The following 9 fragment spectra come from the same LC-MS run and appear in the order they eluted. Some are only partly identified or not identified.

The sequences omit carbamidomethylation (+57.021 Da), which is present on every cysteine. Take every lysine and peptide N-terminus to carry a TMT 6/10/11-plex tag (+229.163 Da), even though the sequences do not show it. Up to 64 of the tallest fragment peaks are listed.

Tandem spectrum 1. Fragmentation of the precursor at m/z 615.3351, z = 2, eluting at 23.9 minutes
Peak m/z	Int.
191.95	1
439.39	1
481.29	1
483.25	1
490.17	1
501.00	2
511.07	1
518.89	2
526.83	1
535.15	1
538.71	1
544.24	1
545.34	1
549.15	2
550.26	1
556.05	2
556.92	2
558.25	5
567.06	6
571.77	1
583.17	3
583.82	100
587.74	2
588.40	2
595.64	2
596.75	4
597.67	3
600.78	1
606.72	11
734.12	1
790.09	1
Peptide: no peptide assigned
Measured neutral mass: 1228.656 Da

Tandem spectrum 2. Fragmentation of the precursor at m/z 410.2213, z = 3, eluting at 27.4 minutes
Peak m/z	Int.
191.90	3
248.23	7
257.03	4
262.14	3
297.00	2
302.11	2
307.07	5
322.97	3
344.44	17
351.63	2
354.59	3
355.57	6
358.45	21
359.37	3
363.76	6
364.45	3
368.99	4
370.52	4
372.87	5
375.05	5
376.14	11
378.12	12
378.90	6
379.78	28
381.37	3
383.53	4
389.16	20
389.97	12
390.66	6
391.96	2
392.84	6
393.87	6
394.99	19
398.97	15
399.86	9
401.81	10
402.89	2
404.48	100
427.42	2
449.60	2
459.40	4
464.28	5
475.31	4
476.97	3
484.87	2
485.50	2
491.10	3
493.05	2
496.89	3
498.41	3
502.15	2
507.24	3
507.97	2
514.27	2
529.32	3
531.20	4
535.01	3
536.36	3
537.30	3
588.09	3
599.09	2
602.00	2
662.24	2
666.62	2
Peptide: QTEELHSR, about even
Measured neutral mass: 1227.642 Da
Annotated peaks: 404.48 -> p-H2O^3+; 398.97 -> y3; 459.40 -> b2; 262.14 -> y2

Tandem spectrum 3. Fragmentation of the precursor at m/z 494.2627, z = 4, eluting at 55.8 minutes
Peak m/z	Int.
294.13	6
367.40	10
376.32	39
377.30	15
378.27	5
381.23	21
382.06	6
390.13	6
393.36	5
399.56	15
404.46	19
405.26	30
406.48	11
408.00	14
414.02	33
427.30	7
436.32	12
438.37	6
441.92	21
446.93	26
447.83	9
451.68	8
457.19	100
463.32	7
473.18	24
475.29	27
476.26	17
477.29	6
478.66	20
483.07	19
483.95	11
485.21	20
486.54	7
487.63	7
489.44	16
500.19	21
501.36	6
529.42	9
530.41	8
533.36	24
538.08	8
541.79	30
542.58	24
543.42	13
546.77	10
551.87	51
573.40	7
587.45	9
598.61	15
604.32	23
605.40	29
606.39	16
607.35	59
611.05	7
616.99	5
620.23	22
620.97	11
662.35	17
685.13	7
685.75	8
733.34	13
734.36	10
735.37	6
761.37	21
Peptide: GCSAGVMVTASHNPK, highly likely
Bonds covered: 8 of 14 | Source protein: Phosphoglucomutase (PAPYR_2084, A0ABQ8UQT0) | Measured neutral mass: 1973.022 Da
Annotated peaks: 607.35 -> y9^2+; 376.32 -> y1; 541.79 -> y8^2+; 605.40 -> b4; 446.93 -> b7^2+; 473.18 -> y2; 761.37 -> b6; 662.35 -> b5; 606.39 -> b4 isotope; 546.77 -> b9^2+; 587.45 -> y3

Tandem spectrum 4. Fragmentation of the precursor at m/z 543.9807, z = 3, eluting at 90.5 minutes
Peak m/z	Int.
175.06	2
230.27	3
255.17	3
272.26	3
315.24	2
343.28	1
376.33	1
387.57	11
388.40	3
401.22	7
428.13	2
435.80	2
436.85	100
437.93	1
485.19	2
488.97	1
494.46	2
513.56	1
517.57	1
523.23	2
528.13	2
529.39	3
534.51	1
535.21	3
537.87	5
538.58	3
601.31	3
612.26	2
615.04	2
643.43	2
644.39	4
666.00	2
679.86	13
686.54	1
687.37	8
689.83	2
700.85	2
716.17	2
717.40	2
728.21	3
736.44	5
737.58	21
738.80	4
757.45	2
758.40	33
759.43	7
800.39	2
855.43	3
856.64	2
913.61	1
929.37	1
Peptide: LWNDGWKPR, highly likely
Bonds covered: 6 of 8 | Source protein: 5'-3' exoribonuclease 2 (PAPYR_5818, A0ABQ8UNX3) | Measured neutral mass: 1628.920 Da
Annotated peaks: 436.85 -> y5^2+; 758.40 -> b4; 679.86 -> b7^2+; 759.43 -> b4 isotope; 644.39 -> y8^2+; 255.17 -> y2-NH3; 529.39 -> b2; 272.26 -> y2; 643.43 -> b3; 175.06 -> y1

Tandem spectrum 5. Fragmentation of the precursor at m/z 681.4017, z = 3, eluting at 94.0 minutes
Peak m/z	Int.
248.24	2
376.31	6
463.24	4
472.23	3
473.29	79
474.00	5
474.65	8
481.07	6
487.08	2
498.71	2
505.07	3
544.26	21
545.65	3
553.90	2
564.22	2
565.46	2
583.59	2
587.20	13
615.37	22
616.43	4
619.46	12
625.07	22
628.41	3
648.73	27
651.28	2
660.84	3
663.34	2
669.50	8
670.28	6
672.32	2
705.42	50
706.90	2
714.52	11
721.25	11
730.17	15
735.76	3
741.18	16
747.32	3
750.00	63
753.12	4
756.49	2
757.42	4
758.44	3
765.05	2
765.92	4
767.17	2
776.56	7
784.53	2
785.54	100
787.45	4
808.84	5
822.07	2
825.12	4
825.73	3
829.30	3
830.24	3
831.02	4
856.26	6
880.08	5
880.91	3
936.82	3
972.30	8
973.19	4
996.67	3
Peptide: LVEVAPSASTATAAAPK, almost certain
Bonds covered: 7 of 16 | Source protein: non-specific serine/threonine protein kinase (PAPYR_1119, A0ABQ8UTM3) | Measured neutral mass: 2041.183 Da
Annotated peaks: 785.54 -> b15^2+; 473.29 -> y2; 750.00 -> b14^2+; 705.42 -> b13-H2O^2+; 615.37 -> y4; 544.26 -> y3; 741.18 -> b14-H2O^2+ or b5; 619.46 -> b11-H2O^2+; 714.52 -> b13^2+; 376.31 -> y1; 616.43 -> y4 isotope; 787.45 -> y6; 996.67 -> b8; 651.28 -> y12^2+

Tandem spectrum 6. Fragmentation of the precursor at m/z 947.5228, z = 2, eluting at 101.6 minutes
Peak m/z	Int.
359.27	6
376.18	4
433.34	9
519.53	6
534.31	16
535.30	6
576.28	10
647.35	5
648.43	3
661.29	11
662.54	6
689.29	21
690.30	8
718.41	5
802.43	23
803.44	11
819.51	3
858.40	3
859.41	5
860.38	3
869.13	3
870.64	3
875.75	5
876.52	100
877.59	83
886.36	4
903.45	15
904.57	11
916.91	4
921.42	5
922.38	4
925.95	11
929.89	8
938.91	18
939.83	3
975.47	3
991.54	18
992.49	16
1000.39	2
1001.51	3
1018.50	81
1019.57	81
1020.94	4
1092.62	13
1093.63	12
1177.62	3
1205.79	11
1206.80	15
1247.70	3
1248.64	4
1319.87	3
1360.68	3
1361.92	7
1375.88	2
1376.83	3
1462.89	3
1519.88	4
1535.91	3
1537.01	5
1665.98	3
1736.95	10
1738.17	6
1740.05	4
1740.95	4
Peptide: ECGILTNGTAITGK selected as M+1, highly likely
Bonds covered: 11 of 13 | Measured neutral mass: 1893.031 Da (M+1 peak)
Annotated peaks: 876.52 -> y7; 802.43 -> b5; 689.29 -> b4; 938.91 -> p-NH3^2+; 534.31 -> y3; 903.45 -> b6; 661.29 -> a4; 803.44 -> b5 isotope; 576.28 -> b3; 433.34 -> y2; 690.30 -> b4 isotope; 535.30 -> y3 isotope; 647.35 -> y4; 718.41 -> y5; 859.41 -> y7-NH3; 376.18 -> y1; 819.51 -> y6; 860.38 -> y7-NH3 isotope; 648.43 -> y4 isotope; 1000.39 -> b7-NH3

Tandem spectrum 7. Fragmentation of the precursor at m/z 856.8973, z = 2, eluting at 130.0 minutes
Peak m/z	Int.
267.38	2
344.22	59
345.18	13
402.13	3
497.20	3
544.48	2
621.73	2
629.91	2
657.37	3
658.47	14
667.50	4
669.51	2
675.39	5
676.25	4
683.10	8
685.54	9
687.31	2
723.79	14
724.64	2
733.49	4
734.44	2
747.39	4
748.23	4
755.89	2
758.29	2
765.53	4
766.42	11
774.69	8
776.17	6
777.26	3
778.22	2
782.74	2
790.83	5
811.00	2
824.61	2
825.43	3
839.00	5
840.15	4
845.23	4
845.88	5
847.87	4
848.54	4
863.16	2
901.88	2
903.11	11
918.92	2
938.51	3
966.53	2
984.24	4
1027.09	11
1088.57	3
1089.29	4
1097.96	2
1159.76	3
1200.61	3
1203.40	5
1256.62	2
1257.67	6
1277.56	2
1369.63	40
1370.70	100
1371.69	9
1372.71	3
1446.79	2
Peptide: GDPNYSYDDIPDL, more likely than not
Measured neutral mass: 1711.780 Da
Annotated peaks: 344.22 -> y3; 1369.63 -> b10; 847.87 -> p-H2O^2+; 402.13 -> b2; 1256.62 -> b9; 758.29 -> b5-H2O; 687.31 -> y6

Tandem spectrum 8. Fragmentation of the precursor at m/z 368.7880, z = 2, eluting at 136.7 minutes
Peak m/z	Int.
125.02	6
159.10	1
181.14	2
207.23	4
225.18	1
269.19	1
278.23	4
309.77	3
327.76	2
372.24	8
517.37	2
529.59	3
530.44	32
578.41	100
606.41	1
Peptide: unassigned
Measured neutral mass: 735.561 Da

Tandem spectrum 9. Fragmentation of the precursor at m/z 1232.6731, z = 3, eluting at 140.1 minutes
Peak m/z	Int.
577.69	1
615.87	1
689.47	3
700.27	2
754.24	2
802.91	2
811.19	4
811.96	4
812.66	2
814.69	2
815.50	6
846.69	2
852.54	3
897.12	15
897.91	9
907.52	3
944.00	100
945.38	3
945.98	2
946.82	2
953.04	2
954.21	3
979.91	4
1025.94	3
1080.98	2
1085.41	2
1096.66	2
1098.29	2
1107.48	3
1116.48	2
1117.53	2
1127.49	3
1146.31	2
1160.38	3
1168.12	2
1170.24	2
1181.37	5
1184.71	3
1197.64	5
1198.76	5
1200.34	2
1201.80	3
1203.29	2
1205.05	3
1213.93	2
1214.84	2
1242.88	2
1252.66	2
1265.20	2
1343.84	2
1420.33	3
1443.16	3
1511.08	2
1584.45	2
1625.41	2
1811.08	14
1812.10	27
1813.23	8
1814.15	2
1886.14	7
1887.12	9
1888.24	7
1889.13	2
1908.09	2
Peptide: SQGLLSPLATPTATATAPPPAPLETPAASLETPAAR, highly likely
Bonds covered: 7 of 35 | Source protein: Uncharacterized protein (PAPYR_12262, A0ABQ8U5T9) | Measured neutral mass: 3694.997 Da
Annotated peaks: 944.00 -> y19^2+; 897.12 -> b17-H2O^2+; 1811.08 -> b17; 1887.12 -> y19 isotope; 1886.14 -> y19; 815.50 -> b6; 1197.64 -> b10; 1184.71 -> y12; 1201.80 -> y25^2+; 846.69 -> y17^2+; 1908.09 -> b18

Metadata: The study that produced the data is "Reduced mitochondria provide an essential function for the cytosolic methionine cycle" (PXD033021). The sample analysed here came from Paratrimastix pyriformis. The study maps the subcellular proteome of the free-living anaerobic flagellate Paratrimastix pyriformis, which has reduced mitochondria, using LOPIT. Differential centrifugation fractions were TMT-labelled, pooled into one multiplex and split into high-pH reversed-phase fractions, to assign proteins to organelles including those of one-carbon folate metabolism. Conditions of this sample: material: cells; tmt channels: differential centrifugation subcellular fractions (LOPIT). Cleavage enzyme: trypsin. Which instrument and fragmentation? Orbitrap Fusion and CID. Fragment m/z values are accurate only to about 0.5.